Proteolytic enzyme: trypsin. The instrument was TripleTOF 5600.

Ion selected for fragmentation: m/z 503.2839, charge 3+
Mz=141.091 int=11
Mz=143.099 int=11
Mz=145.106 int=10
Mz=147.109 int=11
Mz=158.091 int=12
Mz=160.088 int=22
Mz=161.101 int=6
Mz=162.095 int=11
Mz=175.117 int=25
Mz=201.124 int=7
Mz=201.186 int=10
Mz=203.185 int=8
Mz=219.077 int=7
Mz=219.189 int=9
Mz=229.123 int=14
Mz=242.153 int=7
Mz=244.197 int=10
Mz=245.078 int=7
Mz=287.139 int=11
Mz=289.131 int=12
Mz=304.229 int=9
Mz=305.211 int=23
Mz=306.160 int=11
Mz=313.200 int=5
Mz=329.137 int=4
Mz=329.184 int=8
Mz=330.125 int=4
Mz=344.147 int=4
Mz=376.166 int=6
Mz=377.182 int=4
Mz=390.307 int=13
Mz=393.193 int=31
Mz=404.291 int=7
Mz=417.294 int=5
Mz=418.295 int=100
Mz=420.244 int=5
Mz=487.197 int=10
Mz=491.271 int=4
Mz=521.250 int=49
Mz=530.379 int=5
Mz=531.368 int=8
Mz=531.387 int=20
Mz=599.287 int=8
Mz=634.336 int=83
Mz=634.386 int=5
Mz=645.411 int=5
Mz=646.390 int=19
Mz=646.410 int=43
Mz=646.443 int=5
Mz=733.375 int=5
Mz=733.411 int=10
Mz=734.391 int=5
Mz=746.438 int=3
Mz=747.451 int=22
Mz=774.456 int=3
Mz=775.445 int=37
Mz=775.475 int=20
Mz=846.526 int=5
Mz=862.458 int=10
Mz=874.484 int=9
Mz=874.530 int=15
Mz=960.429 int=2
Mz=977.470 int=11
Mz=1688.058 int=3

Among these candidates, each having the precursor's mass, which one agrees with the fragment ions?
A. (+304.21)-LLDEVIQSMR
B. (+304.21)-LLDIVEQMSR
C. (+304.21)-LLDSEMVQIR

Option: A; peptide: (+304.21)-LLDEVIQSMR. Matched b and y ion counts: 13 for A, 8 for B and 6 for C.

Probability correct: 99%
Peak annotations:
y1-NH3	158.091
y1	175.117
int DE	245.078
y2-NH3	289.131
intact tag	305.211
y2	306.160
int IQS	329.184
int DEV	344.147
y3-NH3	376.166
a1	390.307
y3	393.193
b1	418.295
y4	521.250
b2	531.387
y5	634.336
b3	646.410
y6	733.411
b4	775.445
a5	846.526
y7	862.458
b5	874.530
y8-NH3	960.429
y8	977.470